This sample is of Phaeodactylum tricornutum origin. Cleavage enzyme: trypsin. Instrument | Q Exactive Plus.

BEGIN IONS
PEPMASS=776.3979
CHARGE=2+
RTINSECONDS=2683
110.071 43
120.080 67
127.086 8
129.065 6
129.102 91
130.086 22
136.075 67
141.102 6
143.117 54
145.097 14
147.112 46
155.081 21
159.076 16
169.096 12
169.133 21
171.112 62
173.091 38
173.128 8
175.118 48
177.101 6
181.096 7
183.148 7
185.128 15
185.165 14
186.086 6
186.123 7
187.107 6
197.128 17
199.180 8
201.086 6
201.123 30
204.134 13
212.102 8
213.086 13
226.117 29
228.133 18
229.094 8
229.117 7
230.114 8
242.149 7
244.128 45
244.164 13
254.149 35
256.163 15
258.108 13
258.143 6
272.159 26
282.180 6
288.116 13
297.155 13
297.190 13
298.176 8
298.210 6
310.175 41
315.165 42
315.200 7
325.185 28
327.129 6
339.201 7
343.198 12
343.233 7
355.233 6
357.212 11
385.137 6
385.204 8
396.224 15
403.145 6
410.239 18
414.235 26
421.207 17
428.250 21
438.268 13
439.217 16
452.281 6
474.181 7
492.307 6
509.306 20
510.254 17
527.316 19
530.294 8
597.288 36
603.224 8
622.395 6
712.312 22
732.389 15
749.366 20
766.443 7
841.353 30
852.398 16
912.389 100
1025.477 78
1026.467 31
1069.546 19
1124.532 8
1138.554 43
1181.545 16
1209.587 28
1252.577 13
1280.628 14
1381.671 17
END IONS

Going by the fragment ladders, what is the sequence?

The precursor, m/z 776.3979 with charge state 2+, has neutral mass 1550.781 Da.

Reading from the C-terminal end, the y series starts at water plus a proton (19.018):
y1 147.112: +128.094 = K
y2 310.175: +163.063 = Y
y3 439.217: +129.042 = E
y4 510.254: +71.037 = A
y5 597.288: +87.034 = S
y6 712.312: +115.024 = D
y7 841.353: +129.041 = E
y8 912.389: +71.036 = A
y9 1025.477: +113.088 = L/I
y10 1138.554: +113.077 = L/I
y11 1209.587: +71.033 = A
y12 1280.628: +71.041 = A
y13 1381.671: +101.043 = T
Mass difference, last y ion to MH+: 170.12 = tentatively A + V, or G + L/I, order unknown

b-ion ladder, read starting at the N-terminus, from a single proton (1.007):
b2 171.112: +170.105 = tentatively A + V, or G + L/I, order unknown
b3 272.159: +101.047 = T
b4 343.198: +71.039 = A
b5 414.235: +71.037 = A
b6 527.316: +113.081 = L/I

Together the steps give [170.105]TAALLAEDSAEYK, with each open stretch written as its mass. Leu and Ile weigh the same, so both are written L.

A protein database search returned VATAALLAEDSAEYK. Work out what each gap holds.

The gap of 170.105 is VA, calculated 170.106.
Peptide mass: 1550.783 Da (calculated).

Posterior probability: 0.99
Matched peaks:
mz,ion
147.112,y1
310.175,y2
439.217,y3
510.254,y4
597.288,y5
712.312,y6
841.353,y7
912.389,y8
1025.477,y9
1138.554,y10
1209.587,y11
1280.628,y12
1381.671,y13
171.112,b2
272.159,b3
343.198,b4
414.235,b5
527.316,b6
129.102,y1-H2O
130.086,y1-NH3
421.207,y3-H2O
254.149,b3-H2O
325.185,b4-H2O
396.224,b5-H2O
509.306,b6-H2O
622.395,b7-H2O
143.117,a2
244.164,a3
315.200,a4
145.097,internal-AT-CO
155.081,internal-AT-H2O
159.076,internal-SA
173.091,internal-AT
185.128,internal-AL
201.086,internal-AE
226.117,internal-ATA-H2O
244.128,internal-ATA
256.163,internal-AAL
288.116,internal-SAE
298.210,internal-ALL
315.165,internal-ATAA
357.212,internal-TAAL
403.145,internal-AEDS
136.075,Imm-Y